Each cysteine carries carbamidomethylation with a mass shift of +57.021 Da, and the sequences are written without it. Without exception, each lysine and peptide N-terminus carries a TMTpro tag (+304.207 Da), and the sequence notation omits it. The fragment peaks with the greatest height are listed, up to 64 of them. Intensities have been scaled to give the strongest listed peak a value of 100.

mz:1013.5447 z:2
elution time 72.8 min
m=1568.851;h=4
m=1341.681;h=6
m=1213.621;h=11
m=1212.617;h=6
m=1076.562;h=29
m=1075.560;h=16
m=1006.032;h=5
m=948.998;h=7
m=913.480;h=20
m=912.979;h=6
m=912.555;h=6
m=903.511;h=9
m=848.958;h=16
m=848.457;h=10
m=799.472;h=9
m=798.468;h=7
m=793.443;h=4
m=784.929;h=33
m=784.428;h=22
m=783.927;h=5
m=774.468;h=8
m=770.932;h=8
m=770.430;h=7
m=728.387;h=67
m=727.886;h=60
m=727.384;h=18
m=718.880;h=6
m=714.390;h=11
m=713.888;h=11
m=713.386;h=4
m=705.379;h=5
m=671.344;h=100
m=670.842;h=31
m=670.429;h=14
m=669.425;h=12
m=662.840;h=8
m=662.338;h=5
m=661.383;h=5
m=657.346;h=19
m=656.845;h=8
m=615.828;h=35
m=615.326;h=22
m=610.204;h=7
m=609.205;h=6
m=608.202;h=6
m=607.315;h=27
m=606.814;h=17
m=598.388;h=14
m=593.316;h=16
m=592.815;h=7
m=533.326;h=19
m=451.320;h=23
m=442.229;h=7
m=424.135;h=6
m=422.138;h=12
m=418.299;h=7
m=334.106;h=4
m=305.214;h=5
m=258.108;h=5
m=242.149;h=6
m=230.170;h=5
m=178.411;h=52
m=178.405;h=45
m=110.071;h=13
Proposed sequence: IDQLEGDHQLIQEAL
Confidence: very high
Modified residues: only the fixed ones
Chemical formula: C82[13C]7H145N21[15N]2O30
Intensity explained: 17%
Bond coverage: 10 of 14
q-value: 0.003
Protein's organism: Homo sapiens
Measured neutral mass: 2025.075 Da
Residues the ladder does not order: G6-D7, Q12-L15
Assignments:
m=1568.851;h=4 <?>
m=1341.681;h=6 <?>
m=1213.621;h=11 <?>
m=1212.617;h=6 <b8>
m=1076.562;h=29 <?>
m=1075.560;h=16 <b7>
m=1006.032;h=5 <?>
m=948.998;h=7 <?>
m=913.480;h=20 <?>
m=912.979;h=6 <?>
m=912.555;h=6 <?>
m=903.511;h=9 <b5>
m=848.958;h=16 <?>
m=848.457;h=10 <?>
m=799.472;h=9 <?>
m=798.468;h=7 <?>
m=793.443;h=4 <?>
m=784.929;h=33 <?>
m=784.428;h=22 <?>
m=783.927;h=5 <b11^2+>
m=774.468;h=8 <b4>
m=770.932;h=8 <?>
m=770.430;h=7 <?>
m=728.387;h=67 <?>
m=727.886;h=60 <?>
m=727.384;h=18 <b10^2+>
m=718.880;h=6 <?>
m=714.390;h=11 <?>
m=713.888;h=11 <?>
m=713.386;h=4 <?>
m=705.379;h=5 <?>
m=671.344;h=100 <?>
m=670.842;h=31 <b9^2+>
m=670.429;h=14 <?>
m=669.425;h=12 <?>
m=662.840;h=8 <?>
m=662.338;h=5 <?>
m=661.383;h=5 <b3>
m=657.346;h=19 <?>
m=656.845;h=8 <?>
m=615.828;h=35 <?>
m=615.326;h=22 <?>
m=610.204;h=7 <?>
m=609.205;h=6 <?>
m=608.202;h=6 <?>
m=607.315;h=27 <?>
m=606.814;h=17 <b8^2+>
m=598.388;h=14 <?>
m=593.316;h=16 <?>
m=592.815;h=7 <?>
m=533.326;h=19 <b2>
m=451.320;h=23 <?>
m=442.229;h=7 <y4-H2O>
m=424.135;h=6 <?>
m=422.138;h=12 <?>
m=418.299;h=7 <b1>
m=334.106;h=4 <?>
m=305.214;h=5 <cleaved tag>
m=258.108;h=5 <?>
m=242.149;h=6 <?>
m=230.170;h=5 <?>
m=178.411;h=52 <?>
m=178.405;h=45 <?>
m=110.071;h=13 <H immonium>

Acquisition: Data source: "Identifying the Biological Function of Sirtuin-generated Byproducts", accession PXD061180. Derived from Homo sapiens. Sample details: strain: HCT116; material: cell lysate; extract: soluble fraction after 48-58 °C heat gradient; multiplexed treatments: water control, O-acetyl-ADP-ribose, ADP-ribose, nicotinamide, NAD, AMP (1 mM each). Cleavage enzyme: trypsin. MS instrument: Orbitrap Fusion Lumos | fragmentation: HCD.